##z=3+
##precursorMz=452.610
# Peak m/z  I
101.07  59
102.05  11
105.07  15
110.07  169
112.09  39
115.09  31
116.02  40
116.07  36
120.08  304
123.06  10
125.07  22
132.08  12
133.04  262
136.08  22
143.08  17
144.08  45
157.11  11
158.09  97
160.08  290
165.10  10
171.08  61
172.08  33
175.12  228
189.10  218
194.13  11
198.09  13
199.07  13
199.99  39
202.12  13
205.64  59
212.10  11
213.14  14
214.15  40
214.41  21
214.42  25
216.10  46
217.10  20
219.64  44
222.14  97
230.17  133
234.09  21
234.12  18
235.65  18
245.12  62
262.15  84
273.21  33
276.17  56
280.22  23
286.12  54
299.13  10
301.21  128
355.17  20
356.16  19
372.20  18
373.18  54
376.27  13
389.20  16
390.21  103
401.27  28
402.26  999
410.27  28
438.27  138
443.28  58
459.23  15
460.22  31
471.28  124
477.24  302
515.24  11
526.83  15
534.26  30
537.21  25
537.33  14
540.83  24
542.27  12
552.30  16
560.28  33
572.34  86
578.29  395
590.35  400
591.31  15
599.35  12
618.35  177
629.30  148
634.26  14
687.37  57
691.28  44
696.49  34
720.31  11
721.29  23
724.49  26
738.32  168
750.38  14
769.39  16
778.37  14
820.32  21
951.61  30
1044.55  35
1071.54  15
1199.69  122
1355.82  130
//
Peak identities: 101.07 is imm Q, 102.05 is imm E, 110.07 is imm H, 112.09 is imm R-NH3, 157.11 is y1-H2O, 158.09 is y1-NH3, 175.12 is y1, 230.17 is whole tag, 276.17 is y2, 540.83 is b5^2, 696.49 is a2, 724.49 is b2, 769.39 is y6, 951.61 is b4, 1355.82 is precursor
Candidate peptides: {"(tmt)-K(tmt)HVQETR": "probable, 90%"}
Modifications: a TMT 6/10/11-plex tag on the N-terminus and a TMT 6/10/11-plex tag on K1 | Formula: C53[13C]8H104N16[15N]2O16 | Explained intensity: 15% | Bond coverage: 5 of 6 | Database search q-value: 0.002 | Source protein: Transport and Golgi organization protein 1 homolog (MIA3, Q5JRA6) | Location: 1246-1252 | Species: Homo sapiens | Precursor neutral mass: 1354.808 Da | Order not shown by the fragments: V3-Q4

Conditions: The material is from Homo sapiens. The sample: material: esophageal biopsy; multiplexed: Barrett's esophagus, paired adjacent normal and non-Barrett's control biopsies. Digestion of the proteins employed trypsin. The instrument used was Q Exactive HF-X. The software merged each recognised isotope cluster into one peak at charge 1.